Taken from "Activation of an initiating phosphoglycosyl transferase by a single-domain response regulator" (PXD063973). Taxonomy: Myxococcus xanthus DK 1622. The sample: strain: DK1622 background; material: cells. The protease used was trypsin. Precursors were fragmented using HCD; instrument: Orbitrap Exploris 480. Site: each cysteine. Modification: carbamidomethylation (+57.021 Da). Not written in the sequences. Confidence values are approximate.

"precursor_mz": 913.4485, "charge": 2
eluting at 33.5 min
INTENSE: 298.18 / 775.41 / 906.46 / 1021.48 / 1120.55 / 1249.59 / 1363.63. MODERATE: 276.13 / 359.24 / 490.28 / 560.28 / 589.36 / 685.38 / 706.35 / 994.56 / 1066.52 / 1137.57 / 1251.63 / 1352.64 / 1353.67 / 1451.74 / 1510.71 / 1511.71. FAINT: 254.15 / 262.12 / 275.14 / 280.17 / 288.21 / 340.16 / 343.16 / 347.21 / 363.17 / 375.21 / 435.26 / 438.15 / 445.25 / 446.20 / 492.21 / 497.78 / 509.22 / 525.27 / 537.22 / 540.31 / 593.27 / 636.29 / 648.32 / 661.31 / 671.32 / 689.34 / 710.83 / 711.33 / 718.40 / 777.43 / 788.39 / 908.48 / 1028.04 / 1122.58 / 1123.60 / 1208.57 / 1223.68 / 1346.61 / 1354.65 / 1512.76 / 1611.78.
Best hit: LTTFNEVDMGEVMALR (99%)
PTMs: none
Elemental formula: C78H128N20O26S2
Error: +4.1 ppm
Bonds covered: 13 of 15
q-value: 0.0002
Taxon: Myxococcus xanthus
Cleavage: one end was not made by the enzyme
Stretches of unproven order: L1-T2, L15-R16
Assigned peaks: int. FN (262.12); y2 (288.21); b3-H2O (298.18); int. NEV (343.16); y3 (359.24); int. TFN (363.17); b4-H2O (445.25); y4 (490.28); int. TFNE (492.21); b5-NH3 (560.28); y5 (589.36); b6 (706.35); y6 (718.40); y7 (775.41); b7-NH3 (788.39); y8 (906.46); y9 (1021.48); y10 (1120.55); y11 (1249.59); y12-NH3 (1346.61); y12 (1363.63); y13 (1510.71); y13 M+1 (1511.71); y14 (1611.78)